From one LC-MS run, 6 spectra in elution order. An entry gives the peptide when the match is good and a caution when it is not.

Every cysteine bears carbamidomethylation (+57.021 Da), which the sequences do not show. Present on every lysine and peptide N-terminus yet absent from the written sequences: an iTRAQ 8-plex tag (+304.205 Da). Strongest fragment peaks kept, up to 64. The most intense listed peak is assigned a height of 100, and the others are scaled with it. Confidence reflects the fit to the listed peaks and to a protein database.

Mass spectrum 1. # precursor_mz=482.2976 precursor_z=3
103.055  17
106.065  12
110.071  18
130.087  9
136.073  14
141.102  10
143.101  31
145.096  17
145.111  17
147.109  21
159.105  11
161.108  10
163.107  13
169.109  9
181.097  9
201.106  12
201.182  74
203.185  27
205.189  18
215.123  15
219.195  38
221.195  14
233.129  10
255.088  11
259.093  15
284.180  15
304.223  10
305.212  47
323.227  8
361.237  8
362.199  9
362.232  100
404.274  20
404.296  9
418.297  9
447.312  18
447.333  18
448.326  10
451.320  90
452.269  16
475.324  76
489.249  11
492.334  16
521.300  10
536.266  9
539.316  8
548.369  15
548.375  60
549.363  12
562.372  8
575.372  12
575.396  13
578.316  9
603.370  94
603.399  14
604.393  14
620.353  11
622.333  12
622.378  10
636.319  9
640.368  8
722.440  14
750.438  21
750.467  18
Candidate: GLQFFPK
Est. probability: 80%
Other possibilities: -
Identified fragments:
305.21: cleaved tag
362.23: b1
451.32: y1
475.32: b2
548.37: y2
575.37: a3
603.37: b3
750.44: b4

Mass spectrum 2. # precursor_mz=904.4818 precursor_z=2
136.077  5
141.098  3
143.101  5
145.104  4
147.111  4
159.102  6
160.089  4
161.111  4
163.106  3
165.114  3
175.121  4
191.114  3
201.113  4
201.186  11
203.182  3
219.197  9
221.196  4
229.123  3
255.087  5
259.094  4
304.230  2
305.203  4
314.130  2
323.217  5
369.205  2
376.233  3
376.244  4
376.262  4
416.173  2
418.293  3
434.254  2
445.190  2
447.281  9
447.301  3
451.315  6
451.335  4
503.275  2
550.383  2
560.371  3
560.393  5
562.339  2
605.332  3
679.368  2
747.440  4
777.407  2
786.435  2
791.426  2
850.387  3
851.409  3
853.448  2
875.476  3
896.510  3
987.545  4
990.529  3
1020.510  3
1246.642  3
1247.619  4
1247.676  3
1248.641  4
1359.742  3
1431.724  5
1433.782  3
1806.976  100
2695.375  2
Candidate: unknown

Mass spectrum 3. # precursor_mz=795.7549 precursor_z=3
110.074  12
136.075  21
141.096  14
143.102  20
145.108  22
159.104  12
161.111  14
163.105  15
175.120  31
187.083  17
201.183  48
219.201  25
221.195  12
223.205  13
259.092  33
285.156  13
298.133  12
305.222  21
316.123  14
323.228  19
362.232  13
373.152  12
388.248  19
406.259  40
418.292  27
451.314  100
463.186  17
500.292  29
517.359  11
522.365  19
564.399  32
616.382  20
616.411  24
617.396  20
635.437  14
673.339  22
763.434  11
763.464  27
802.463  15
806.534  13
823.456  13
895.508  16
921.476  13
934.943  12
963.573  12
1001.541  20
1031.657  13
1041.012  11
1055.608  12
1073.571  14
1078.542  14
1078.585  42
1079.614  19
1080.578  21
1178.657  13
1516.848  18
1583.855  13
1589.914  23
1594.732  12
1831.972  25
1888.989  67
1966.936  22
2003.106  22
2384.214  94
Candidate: none found

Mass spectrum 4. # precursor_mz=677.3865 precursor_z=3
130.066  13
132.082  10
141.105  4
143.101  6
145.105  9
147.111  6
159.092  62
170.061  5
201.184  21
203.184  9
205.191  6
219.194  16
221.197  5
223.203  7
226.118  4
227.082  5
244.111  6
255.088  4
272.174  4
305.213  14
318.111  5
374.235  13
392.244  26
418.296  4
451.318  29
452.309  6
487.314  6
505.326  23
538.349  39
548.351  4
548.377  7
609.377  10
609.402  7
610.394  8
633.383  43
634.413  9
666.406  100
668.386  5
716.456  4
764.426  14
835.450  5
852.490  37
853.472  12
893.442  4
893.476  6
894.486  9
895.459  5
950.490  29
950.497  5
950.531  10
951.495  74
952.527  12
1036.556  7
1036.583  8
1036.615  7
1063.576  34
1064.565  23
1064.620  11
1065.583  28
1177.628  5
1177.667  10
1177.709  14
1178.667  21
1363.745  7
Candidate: no reliable match
Part of the spectrum fits: SIQMEGLLWGASK [z=3] - y1 451.32, b2 505.33, y2 538.35, b3 633.38, y4 666.41, b4 764.43, y5 852.49, b5 893.48, b6 950.49, b7 1063.58

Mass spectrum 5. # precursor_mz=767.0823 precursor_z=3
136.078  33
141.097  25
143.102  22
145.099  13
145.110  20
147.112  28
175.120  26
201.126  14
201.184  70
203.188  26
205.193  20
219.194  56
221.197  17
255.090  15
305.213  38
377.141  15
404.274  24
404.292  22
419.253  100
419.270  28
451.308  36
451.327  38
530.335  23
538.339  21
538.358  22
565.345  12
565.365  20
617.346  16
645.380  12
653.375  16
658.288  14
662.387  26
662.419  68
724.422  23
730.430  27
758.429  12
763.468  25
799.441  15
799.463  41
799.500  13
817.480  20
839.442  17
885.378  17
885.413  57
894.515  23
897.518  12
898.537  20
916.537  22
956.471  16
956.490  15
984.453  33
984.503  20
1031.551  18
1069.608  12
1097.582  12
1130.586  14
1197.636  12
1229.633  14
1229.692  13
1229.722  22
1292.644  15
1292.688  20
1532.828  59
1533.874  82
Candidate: NPTLSVFNDIMTPNK
Est. probability: 90%
Other possibilities: -
Modified residues: only the fixed ones | Mass error: -11.0 ppm | Intensity explained: 30%
Identified fragments:
305.21: cleaved tag
419.25: b1
451.33: y1
565.37: y2
617.35: b3
645.38: y3-NH3
662.42: y3
730.43: b4
763.47: y4
799.46: b5-H2O
817.48: b5
894.52: y5
898.54: b6-H2O
916.54: b6
1292.69: b9

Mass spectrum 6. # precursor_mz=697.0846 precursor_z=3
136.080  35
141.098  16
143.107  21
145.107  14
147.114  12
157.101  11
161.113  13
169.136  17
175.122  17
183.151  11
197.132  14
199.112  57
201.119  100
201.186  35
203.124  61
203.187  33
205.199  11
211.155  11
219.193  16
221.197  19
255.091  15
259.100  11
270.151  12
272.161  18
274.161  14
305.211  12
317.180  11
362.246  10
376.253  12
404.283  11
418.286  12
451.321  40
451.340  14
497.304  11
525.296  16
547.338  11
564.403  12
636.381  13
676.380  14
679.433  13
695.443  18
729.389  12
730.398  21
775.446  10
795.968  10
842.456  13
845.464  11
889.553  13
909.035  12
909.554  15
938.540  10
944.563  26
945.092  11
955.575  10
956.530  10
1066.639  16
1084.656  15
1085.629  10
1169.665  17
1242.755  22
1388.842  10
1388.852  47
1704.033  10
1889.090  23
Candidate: VTWRPPLQGWIK
Est. probability: 50%
Other possibilities: -
Identified fragments:
404.28: b1
451.32: y1
564.40: y2
944.56: b5
1242.76: y8

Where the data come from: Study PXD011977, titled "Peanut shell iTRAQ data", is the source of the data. The sample under study is from Arachis hypogaea. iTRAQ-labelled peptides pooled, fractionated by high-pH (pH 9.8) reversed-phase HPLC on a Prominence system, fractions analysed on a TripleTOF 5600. Recorded for this sample: run type: fraction series; material: shell; extract: high-pH reversed-phase peptide fraction; itraq channels: mixed treatment conditions. Protein digestion was performed with trypsin. The mass spectrometer used for acquisition was TripleTOF 5600.